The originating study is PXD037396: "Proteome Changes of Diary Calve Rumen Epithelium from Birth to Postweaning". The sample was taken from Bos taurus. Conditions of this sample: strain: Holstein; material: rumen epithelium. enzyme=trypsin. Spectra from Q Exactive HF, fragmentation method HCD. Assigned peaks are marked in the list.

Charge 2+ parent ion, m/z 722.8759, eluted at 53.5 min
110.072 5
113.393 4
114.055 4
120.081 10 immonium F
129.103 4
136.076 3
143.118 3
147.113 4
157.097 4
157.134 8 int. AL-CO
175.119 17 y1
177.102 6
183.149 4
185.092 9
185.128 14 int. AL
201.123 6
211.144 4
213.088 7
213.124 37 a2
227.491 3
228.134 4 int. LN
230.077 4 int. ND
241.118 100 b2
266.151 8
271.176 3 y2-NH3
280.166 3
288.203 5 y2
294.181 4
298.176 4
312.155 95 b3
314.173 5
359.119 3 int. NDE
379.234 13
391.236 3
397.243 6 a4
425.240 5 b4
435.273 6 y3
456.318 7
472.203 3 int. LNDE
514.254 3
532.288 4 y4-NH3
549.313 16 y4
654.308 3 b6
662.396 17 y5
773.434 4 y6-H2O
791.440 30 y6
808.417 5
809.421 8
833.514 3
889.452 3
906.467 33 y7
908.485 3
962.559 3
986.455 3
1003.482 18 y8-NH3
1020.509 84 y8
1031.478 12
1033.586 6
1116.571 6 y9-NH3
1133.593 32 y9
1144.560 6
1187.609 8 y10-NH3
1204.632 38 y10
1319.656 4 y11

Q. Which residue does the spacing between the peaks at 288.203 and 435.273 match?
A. The step is 147.070; phenylalanine (F) has residue mass 147.068 and matches it.

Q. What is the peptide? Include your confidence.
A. (+26)-VDALNDEINFLR, very likely

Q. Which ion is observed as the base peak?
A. Ion: b2. m/z: 241.118. Corresponds to the first 2 residues (VD), charge 1+.

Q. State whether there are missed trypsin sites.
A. No missed cleavages.